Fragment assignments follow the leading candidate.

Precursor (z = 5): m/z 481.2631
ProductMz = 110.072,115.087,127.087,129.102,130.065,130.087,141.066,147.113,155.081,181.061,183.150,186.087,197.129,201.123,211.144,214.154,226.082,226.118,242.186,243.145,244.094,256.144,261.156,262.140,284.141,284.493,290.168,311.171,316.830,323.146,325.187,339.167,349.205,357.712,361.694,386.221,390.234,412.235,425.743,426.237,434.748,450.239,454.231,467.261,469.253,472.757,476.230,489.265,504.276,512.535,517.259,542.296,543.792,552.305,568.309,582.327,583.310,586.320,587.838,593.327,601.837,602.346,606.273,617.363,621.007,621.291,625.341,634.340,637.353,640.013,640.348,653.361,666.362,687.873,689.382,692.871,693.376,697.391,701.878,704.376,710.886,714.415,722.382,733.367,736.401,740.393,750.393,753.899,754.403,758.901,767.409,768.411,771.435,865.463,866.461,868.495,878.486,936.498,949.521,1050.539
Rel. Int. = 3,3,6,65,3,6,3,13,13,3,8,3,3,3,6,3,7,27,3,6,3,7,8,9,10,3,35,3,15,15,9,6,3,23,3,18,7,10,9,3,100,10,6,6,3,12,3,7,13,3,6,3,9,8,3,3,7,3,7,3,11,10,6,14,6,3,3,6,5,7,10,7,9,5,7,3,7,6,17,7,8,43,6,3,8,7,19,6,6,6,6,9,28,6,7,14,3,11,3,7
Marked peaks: 147.113: y1 +K, 262.140: y2 +D, 390.234: y3 +K, 504.276: y4 +N, 617.363: y5 +L, 714.415: y6 +P, 357.712: y6++, 771.435: y7 +G, 386.221: y7++, 868.495: y8 +P, 434.748: y8++, 290.168: y8+++, 753.899: y14++, 640.013: y17+++ +PWK, 244.094: b2 +EN, 582.327: b5 +LKP, 768.411: b6 +W, 710.886: b12++, 129.102: y1-H2O, 130.087: y1-NH3, 697.391: y6-NH3, 754.403: y7-NH3, 425.743: y8-H2O++, 426.237: y8-NH3++, 226.082: b2-H2O, 339.167: b3-H2O, 467.261: b4-H2O, 750.393: b6-H2O, 878.486: b7-H2O, 552.305: b9-H2O++, 601.837: b10-H2O++, 666.362: b11-H2O++, 701.878: b12-H2O++, 758.901: b13-H2O++, 127.087: int PG-CO, 155.081: int PG, 183.150: int PL-CO, 186.087: int AN, 211.144: int PL, 226.118: int PQ, 242.186: int LK, 243.145: int NK, 256.144: int PW-CO, 284.141: int PW, 325.187: int PQV, 412.235: int KPW, 454.231: int PQVE, 568.309: int PLNKD, 640.348: y17+++ iso1
Match: ENLKPWKPQVEANPGPLNKDK
How sure: 90%
Alternatives: ENLKPWKPRAEANPGPLNKDK (5%)
The evidence is split between these peptides.
PTMs: none
Elemental formula: C108H172N30O32
Calculated mass: 2401.2754 Da
Share of listed intensity explained: 70%
Observed mass: 2401.279 Da
Order not shown by the fragments: E1-N2, L3-K4, P8-A12

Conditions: The sample analysed here came from Homo sapiens. The proteins underwent trypsin digestion. The fragmentation method was HCD.